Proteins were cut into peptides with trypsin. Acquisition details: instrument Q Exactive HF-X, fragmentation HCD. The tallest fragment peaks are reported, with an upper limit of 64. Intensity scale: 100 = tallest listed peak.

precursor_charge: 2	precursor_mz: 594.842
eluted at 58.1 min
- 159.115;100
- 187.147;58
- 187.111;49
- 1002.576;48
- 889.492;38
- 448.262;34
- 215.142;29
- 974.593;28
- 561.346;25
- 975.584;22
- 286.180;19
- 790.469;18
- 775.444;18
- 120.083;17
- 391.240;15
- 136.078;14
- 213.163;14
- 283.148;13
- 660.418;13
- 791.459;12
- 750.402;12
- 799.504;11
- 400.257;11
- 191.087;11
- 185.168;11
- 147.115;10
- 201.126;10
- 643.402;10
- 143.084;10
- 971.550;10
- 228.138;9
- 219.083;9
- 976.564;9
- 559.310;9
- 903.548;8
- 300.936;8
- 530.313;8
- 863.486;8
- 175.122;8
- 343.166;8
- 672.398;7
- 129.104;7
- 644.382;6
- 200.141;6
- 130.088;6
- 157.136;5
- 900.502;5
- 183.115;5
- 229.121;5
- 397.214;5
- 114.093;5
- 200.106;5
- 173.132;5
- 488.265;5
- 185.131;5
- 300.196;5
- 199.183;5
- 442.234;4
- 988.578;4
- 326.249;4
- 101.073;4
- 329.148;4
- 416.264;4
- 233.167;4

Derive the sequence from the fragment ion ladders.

Precursor m/z 594.842, charge 2+, neutral mass 1187.669 Da.

y-ion series, C-terminus onward, starting at 19.018 (water plus a proton):
y1 147.115: +128.097 = K
y3 391.240: +244.125 = possibly F + P, or L/I + M
y4 448.262: +57.022 = G
y5 561.346: +113.084 = L/I
y6 660.418: +99.072 = V
y7 775.444: +115.026 = D
y8 889.492: +114.048 = N
y9 1002.576: +113.084 = L/I
From the last y ion to the intact peptide (MH+): 186.10 = possibly S + V

b ladder from the N-terminus, baseline proton = 1.007:
b2 187.111: +186.104 = possibly S + V
b3 300.196: +113.085 = L/I

These singly charged ions give only part of the sequence: [gap 186.104]LNDVLG[gap 244.125]K. Any L could be I.

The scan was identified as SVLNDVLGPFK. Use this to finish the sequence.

186.104 = SV (calculated 186.100)
244.125 = PF (calculated 244.121)
Calculated mass 1187.655 Da; observed 1187.669 Da.

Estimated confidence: firm
Annotation:
159.115	a2+
187.111	b2+
1002.576	y9+
889.492	y8+
448.262	y4+
561.346	y5+
775.444	y7+
120.083	imm F
391.240	y3+
213.163	internal-VL
660.418	y6+
185.168	internal-VL-CO
147.115	y1+
228.138	internal-LN
343.166	internal-LND
129.104	y1-H2O+
200.141	internal-LN-CO
130.088	y1-NH3+
397.214	b4-NH3+
300.196	b3+
442.234	internal-VLND
329.148	internal-NDV